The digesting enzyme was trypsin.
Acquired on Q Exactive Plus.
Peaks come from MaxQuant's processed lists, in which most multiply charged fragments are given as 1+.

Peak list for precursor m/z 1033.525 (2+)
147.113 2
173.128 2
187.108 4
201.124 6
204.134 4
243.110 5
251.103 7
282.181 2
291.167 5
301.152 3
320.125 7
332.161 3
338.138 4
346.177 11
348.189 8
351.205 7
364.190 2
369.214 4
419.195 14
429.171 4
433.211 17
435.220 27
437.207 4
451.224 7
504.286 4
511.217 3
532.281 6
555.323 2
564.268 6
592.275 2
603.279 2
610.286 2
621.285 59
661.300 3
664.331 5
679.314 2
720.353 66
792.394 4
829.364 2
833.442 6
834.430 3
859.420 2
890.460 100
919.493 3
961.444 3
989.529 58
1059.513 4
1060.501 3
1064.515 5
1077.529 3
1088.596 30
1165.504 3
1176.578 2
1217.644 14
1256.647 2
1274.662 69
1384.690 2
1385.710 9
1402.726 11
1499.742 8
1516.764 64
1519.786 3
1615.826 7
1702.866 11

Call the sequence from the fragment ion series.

The precursor is at m/z 1033.525, its charge is 2+, and its neutral mass is 2065.035 Da.

y ladder (C-terminus first), start = water + proton (19.018):
y1 147.113: +128.095 = K
y2 204.134: +57.021 = G
y3 291.167: +87.033 = S
y4 348.189: +57.022 = G
y5 435.220: +87.031 = S
y6 564.268: +129.048 = E
y7 621.285: +57.017 = G
y8 720.353: +99.068 = V
y9 833.442: +113.089 = L/I
y10 890.460: +57.018 = G
y11 989.529: +99.069 = V
y12 1088.596: +99.067 = V
y13 1217.644: +129.048 = E
y14 1274.662: +57.018 = G
y15 1402.726: +128.064 = Q
y16 1516.764: +114.038 = N
y17 1615.826: +99.062 = V
y18 1702.866: +87.040 = S
MH+ exceeds the last y ion by 363.18, corresponding to residues not identified by this step

Reading the b ions from the N-terminus, with a proton (1.007) as the start:
b2 201.124: +200.117 = a mass that would fit L/I + S, or T + V
b3 364.190: +163.066 = Y
b4 451.224: +87.034 = S
b6 664.331: +213.107 = a mass that would fit G + R, or N + V
b7 792.394: +128.063 = Q
b 1077.529: +285.135 = a mass that would fit E + R, or V + W

The steps fix (200.117 Da)YSVNQGEVVGLVGESGSGK, where a mass stands for residues that they leave open. Leu and Ile weigh the same, so both are written L.

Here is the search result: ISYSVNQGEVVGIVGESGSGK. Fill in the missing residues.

Gap 200.117 -> IS (200.116)
Peptide mass: 2065.033 Da (calculated).

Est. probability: 99%
Explained peaks: 147.113 y1, 173.128 a2, 187.108 y2-NH3, 201.124 b2, 204.134 y2, 243.110 internal NQ, 251.103 internal SY, 291.167 y3, 301.152 internal SVN, 320.125 internal SYS-H2O, 338.138 internal SYS, 346.177 b3-H2O, 348.189 y4, 364.190 b3, 429.171 internal NQGE, 433.211 b4-H2O, 435.220 y5, 437.207 internal SYSV, 451.224 b4, 532.281 b5-H2O, 564.268 y6, 603.279 y7-H2O, 621.285 y7, 664.331 b6, 720.353 y8, 792.394 b7, 833.442 y9, 890.460 y10, 989.529 y11, 1059.513 b10-H2O, 1060.501 b10-NH3, 1077.529 b10, 1088.596 y12, 1217.644 y13, 1256.647 y14-H2O, 1274.662 y14, 1402.726 y15, 1499.742 y16-NH3, 1516.764 y16, 1615.826 y17, 1702.866 y18